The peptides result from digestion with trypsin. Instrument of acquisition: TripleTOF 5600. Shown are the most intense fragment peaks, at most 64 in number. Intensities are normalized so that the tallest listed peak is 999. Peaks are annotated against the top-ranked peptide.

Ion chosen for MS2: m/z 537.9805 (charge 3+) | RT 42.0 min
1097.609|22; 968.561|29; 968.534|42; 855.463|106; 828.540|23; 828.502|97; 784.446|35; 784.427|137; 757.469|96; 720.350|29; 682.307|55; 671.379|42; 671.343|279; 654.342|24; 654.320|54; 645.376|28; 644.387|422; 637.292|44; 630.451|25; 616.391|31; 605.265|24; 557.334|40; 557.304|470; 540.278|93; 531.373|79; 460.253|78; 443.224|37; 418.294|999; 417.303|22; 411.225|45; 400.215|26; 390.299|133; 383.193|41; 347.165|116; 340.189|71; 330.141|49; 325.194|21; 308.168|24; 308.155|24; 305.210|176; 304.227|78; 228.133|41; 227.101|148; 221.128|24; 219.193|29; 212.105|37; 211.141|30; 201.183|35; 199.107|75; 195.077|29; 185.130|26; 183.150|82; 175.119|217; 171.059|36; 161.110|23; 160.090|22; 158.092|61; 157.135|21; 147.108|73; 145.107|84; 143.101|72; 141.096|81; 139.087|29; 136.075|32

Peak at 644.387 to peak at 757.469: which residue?
For a gap of 113.082, the match is leucine or isoleucine (L/I), with residue mass 113.084.

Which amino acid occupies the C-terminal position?
Arginine, written R.

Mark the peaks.
158.092 [y1-NH3], 175.119 [y1], 183.150 [int(PL-CO)], 185.130 [int(LA)], 199.107 [int(PE-CO)], 211.141 [int(PL)], 227.101 [int(PE)], 228.133 [int(IN)], 305.210 [cleaved tag], 330.141 [y3-NH3], 347.165 [y3], 383.193 [int(PLGD)], 390.299 [a1], 418.294 [b1], 443.224 [y4-NH3], 460.253 [y4], 540.278 [y5-NH3], 557.304 [y5], 616.391 [a3], 644.387 [b3], 654.320 [y6-NH3], 671.343 [y6], 757.469 [b4], 784.427 [y7], 828.502 [b5], 855.463 [y8], 968.561 [y9], 1097.609 [y10]

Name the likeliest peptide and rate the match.
(itraq8)-IPELAINPLGDR
Confidence: very strong, 99%
Could also be: none

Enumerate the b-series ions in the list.
b1, b3, b4 and b5.

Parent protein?
Calcineurin B homologous protein 1 (Chp1, P61022), residues 54 to 65.

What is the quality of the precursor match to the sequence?
The theoretical m/z is 537.9839, which gives an error of -6.3 ppm.

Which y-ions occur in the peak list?
y1, y3, y4, y5, y6, y7, y8, y9 and y10.